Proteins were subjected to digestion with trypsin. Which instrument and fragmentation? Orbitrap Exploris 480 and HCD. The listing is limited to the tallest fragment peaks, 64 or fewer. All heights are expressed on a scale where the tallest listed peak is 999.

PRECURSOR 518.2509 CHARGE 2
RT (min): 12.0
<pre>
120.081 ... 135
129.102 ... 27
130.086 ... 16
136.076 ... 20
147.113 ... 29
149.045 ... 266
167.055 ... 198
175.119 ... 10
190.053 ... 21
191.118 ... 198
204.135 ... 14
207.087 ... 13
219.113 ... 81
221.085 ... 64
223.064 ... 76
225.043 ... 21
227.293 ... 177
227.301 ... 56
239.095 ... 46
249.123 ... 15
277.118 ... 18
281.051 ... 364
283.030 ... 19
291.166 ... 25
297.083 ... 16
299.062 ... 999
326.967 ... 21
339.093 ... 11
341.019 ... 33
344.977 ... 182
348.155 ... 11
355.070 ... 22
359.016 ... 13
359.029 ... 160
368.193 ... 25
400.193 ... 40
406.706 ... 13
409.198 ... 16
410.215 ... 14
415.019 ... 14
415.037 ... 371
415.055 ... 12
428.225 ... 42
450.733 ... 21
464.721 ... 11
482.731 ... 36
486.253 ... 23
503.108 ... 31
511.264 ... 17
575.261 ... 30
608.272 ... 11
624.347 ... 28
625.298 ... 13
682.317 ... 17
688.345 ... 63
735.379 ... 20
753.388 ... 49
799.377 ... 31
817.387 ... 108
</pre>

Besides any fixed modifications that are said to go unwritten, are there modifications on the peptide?
Yes, as follows: oxidation on M5.

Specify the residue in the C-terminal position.
Lysine, written K.

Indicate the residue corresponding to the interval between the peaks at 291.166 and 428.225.
The match is histidine (H): gap 137.059, residue mass 137.059.

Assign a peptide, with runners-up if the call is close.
{"AFELM(+15.99)HSGK": 0.99}

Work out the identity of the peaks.
147.113  y1+
204.135  y2+
291.166  y3+
428.225  y4+
575.261  y5+
688.345  y6+
817.387  y7+
409.198  y7++
482.731  y8++
219.113  b2+
348.155  b3+
608.272  b5+
129.102  y1-H2O+
130.086  y1-NH3+
410.215  y4-H2O+
511.264  y5-CH4SO+
624.347  y6-CH4SO+
753.388  y7-CH4SO+
799.377  y7-H2O+
400.193  y7-H2O++
450.733  y8-CH4SO++
191.118  a2+
486.253  p-CH4SO++
120.081  immonium F

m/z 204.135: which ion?
That's y2+ at m/z 204.135, in other words the last 2 residues (GK), charge 1+.

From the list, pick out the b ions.
b2, b3 and b5.

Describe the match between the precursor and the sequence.
The error is +1.7 ppm, given a calculated m/z of 518.2500.